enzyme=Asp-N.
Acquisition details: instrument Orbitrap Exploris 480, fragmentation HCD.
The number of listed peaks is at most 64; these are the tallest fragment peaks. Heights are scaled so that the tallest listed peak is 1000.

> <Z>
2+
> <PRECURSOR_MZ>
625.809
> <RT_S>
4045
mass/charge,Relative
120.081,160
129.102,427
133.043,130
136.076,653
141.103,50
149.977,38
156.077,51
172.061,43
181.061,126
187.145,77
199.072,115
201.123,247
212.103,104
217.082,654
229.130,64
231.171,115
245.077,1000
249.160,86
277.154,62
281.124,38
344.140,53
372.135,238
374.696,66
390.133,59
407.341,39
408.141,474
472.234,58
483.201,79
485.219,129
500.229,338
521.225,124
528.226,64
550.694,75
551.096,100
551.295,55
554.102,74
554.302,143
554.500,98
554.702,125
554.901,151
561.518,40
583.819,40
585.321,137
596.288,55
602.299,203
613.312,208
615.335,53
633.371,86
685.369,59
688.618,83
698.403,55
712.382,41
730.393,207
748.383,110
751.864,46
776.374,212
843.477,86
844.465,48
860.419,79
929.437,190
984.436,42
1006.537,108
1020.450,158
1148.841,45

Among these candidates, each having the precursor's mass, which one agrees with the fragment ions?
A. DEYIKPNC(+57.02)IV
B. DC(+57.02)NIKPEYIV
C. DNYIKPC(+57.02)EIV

Option A, DEYIKPNC(+57.02)IV. Matched b and y ions per candidate: 10 for A, 2 for B and 2 for C.

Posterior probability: 0.99
Peaks accounted for: imm(C(cam)) = 133.04; imm(Y) = 136.08; int PN = 212.10; a2 = 217.08; y2 = 231.17; b2 = 245.08; int YI-CO = 249.16; int YI = 277.15; int PNC(+57.02) = 372.14; b3-H2O = 390.13; b3 = 408.14; int PNC(+57.02)I = 485.22; int KPNC(+57.02) = 500.23; b4 = 521.23; y5 = 602.30; y6 = 730.39; y7 = 843.48; b7 = 860.42; y8 = 1006.54; b8 = 1020.45